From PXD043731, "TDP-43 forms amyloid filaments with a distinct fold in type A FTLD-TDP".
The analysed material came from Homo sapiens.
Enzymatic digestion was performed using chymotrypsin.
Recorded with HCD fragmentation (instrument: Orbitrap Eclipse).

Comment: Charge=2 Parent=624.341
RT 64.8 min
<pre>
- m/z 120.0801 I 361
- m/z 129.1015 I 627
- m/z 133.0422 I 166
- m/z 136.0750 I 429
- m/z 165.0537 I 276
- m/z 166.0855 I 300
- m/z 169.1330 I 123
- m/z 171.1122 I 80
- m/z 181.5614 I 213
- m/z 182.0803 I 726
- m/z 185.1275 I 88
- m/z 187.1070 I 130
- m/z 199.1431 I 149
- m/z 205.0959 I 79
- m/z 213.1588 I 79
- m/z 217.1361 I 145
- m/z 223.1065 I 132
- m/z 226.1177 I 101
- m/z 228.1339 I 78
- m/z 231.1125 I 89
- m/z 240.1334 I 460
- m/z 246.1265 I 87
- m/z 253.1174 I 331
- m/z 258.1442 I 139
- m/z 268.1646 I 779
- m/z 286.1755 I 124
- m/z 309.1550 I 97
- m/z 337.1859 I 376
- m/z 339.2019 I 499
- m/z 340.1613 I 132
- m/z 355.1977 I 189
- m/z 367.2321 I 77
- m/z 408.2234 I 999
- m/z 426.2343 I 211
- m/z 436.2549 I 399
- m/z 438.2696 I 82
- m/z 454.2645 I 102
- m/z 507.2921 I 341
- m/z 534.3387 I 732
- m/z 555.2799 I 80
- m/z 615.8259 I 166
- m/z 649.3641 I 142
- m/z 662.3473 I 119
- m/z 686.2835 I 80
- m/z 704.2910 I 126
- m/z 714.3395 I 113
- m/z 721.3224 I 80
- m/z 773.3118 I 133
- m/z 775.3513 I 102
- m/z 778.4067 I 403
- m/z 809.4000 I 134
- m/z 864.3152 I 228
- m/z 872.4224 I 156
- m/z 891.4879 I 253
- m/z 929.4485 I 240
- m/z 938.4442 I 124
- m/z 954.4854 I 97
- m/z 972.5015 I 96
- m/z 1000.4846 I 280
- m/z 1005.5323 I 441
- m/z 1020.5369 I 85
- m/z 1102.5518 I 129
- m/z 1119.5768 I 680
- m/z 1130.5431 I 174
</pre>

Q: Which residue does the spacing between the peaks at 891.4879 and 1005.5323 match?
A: Gap: 114.0444 | Match: asparagine (N) | Residue mass: 114.0429

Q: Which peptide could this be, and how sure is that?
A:
* KNNIEDVRLF (prob. 0.99)

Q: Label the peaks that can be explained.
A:
166.0855: y1+
534.3387: y4+
649.3641: y5+
778.4067: y6+
891.4879: y7+
1005.5323: y8+
1119.5768: y9+
714.3395: b6+
1102.5518: y9-NH3+
226.1177: b2-NH3+
340.1613: b3-NH3+
615.8259: p-NH3++
120.0801: Imm-F

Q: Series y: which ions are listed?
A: y1, y4, y5, y6, y7, y8 and y9.

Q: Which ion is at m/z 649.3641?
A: What appears at m/z 649.3641 is y5+, namely the last 5 residues (DVRLF), charge 1+.

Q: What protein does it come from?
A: Cyclin-G-associated kinase (GAK, O14976), residues 432 to 441.

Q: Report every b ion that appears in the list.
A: b6.